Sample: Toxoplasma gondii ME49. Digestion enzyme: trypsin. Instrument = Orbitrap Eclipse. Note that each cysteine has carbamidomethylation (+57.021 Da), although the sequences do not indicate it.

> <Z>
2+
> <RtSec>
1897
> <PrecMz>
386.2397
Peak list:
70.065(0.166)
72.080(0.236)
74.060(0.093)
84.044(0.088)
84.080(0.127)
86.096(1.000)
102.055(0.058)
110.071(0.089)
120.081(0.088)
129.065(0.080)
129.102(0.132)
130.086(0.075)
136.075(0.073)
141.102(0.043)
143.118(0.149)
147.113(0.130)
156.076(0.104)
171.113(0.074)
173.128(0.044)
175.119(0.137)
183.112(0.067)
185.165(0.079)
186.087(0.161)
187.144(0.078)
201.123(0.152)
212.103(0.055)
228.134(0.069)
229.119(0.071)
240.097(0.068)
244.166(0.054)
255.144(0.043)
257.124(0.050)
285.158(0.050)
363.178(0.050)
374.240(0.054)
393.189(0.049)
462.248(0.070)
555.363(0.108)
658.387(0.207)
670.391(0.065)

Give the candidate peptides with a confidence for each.
  LGNLNLK - 99%

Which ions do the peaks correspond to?
- Imm-K-NH3, 84.080
- Imm-L/I, 86.096
- y1-H2O, 129.102
- y1-NH3, 130.086
- a2, 143.118
- y1, 147.113
- b2, 171.113
- y4 2+, 244.166
- b3, 285.158
- y3, 374.240
- y6, 658.387

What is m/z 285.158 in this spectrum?
The ion observed at m/z 285.158 is b3. It represents the first 3 residues (LGN), charge 1+.

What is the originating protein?
Na+/H+ exchanger NHE1 (TGME49_259200, S8F167), residues 870 to 876.

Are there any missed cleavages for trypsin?
Zero.

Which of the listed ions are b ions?
b2 and b3.